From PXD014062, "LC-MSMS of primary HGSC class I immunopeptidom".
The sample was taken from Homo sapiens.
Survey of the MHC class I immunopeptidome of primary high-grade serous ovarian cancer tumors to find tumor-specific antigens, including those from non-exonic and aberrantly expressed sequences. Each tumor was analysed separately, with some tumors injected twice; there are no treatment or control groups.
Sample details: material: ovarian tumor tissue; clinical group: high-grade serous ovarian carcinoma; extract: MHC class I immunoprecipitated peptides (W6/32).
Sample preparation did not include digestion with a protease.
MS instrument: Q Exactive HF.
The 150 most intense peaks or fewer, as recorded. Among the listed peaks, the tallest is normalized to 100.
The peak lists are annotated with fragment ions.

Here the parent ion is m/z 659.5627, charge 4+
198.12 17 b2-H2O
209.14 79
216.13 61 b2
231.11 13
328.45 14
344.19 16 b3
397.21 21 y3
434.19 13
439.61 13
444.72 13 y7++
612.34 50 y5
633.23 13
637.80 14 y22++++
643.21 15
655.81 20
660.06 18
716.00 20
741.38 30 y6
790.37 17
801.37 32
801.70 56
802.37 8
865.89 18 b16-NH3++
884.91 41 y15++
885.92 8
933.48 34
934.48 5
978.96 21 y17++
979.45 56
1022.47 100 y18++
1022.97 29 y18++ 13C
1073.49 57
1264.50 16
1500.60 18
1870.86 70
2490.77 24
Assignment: SKQFTSSTSYNRGDSTFESKSYK (good)
Elemental formula: C113H171N31O42
Calculated monoisotopic mass: 2634.2198 Da
Explained intensity: 41%
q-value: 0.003
Taxon: Homo sapiens
Residues the ladder does not order: F4-T5, S7-T8, S9-T16, S19-K20, S21-K23